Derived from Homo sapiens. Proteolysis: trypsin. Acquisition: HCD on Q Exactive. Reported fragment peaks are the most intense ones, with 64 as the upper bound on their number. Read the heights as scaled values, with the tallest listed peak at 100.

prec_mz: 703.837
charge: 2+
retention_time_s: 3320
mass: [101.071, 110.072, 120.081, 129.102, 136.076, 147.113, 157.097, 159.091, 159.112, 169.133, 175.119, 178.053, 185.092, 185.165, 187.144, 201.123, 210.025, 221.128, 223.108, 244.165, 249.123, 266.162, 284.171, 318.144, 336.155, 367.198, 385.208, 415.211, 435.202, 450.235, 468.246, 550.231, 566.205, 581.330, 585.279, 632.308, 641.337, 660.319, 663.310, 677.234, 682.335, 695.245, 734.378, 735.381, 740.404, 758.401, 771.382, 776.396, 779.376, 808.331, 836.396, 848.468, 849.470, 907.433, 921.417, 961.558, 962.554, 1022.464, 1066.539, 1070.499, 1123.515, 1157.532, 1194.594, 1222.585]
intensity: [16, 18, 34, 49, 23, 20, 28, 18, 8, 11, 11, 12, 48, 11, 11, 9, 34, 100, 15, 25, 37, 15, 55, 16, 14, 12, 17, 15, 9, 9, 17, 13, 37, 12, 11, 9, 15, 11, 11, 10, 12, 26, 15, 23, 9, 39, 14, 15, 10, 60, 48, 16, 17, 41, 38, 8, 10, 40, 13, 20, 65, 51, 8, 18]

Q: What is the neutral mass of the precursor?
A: 1405.659 Da, where the mass equals 2 times (m/z − 1.00728).

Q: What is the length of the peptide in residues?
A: Residues: 12.

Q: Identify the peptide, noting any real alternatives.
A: SPVTTLLEC(triox)MHK
P(correct): 90%
Close rivals: none

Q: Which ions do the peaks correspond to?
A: 147.113 (y1) | 284.171 (y2) | 415.211 (y3) | 566.205 (y4) | 695.245 (y5) | 808.331 (y6) | 921.417 (y7) | 1022.464 (y8) | 1222.585 (y10) | 660.319 (y11++) | 185.092 (b2) | 385.208 (b4) | 129.102 (y1-H2O) | 266.162 (y2-H2O) | 677.234 (y5-H2O) | 367.198 (b4-H2O) | 468.246 (b5-H2O) | 581.330 (b6-H2O) | 157.097 (a2) | 110.072 (Imm-H)

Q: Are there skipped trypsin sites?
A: No, none.

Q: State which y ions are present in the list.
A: y1, y2, y3, y4, y5, y6, y7, y8, y10 and y11.